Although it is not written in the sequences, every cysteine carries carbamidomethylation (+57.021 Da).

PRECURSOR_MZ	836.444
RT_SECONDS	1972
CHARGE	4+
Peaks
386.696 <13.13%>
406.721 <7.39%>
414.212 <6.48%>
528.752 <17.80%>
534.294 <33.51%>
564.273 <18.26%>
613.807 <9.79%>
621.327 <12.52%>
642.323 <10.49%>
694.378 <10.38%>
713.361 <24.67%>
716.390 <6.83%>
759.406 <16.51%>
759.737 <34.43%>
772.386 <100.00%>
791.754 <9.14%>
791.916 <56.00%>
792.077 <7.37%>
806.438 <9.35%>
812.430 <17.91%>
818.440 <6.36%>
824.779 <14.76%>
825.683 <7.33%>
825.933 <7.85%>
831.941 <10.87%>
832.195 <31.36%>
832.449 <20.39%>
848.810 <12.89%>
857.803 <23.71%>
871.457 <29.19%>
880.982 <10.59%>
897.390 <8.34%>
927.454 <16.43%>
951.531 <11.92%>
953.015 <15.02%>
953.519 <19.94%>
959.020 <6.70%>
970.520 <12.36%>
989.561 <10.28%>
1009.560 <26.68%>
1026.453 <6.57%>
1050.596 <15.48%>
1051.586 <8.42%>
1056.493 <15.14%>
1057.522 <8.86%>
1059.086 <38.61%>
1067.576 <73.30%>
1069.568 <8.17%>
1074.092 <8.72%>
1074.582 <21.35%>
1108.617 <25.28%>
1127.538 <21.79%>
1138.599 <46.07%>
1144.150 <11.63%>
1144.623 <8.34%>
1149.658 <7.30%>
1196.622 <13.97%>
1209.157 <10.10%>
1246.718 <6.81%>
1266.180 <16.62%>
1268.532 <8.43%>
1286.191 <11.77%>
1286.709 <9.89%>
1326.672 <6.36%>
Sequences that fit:
1. RAADEVAVDEAVVTRPPKIEEPVVPEELER (confidence 99%)
Modifications: none
Explained intensity: 81%
Bonds covered: 18 of 29
Taxon: Ferrimicrobium acidiphilum
Neutral mass: 3341.747 Da
Fragment annotation: 386.696 = y6^2, 406.721 = b8^2, 414.212 = b4, 528.752 = b10^2, 534.294 = y9^2, 564.273 = b11^2, 613.807 = b12^2, 642.323 = b6, 694.378 = int PPKIEE, 713.361 = b7, 716.390 = b20^3, 759.406 = b21^3, 759.737 = b21^3+i, 772.386 = y6, 791.754 = b22^3, 791.916 = b15^2, 812.430 = b8, 824.779 = b23^3, 831.941 = precursor-18^4, 832.195 = precursor-17^4, 832.449 = y14^2, 857.803 = b24^3, 871.457 = y7, 880.982 = y15^2, 927.454 = b9, 953.015 = b18^2, 953.519 = b18^2+i, 959.020 = y16^2, 970.520 = y8, 1009.560 = b19^2, 1056.493 = b10, 1059.086 = y18^2, 1067.576 = y9, 1074.092 = b20^2, 1108.617 = y19^2, 1127.538 = b11, 1138.599 = b21^2, 1144.150 = y20^2, 1196.622 = y10, 1266.180 = y22^2, 1286.191 = b24^2

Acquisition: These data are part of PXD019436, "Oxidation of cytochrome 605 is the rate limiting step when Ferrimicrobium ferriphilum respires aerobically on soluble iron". Sampled organism(s): Ferrimicrobium acidiphilum DSM 19497. Sample conditions: strain: DSM 19497; material: cells. The protease here was trypsin. The instrument in this experiment was Orbitrap Fusion; ions were fragmented by HCD.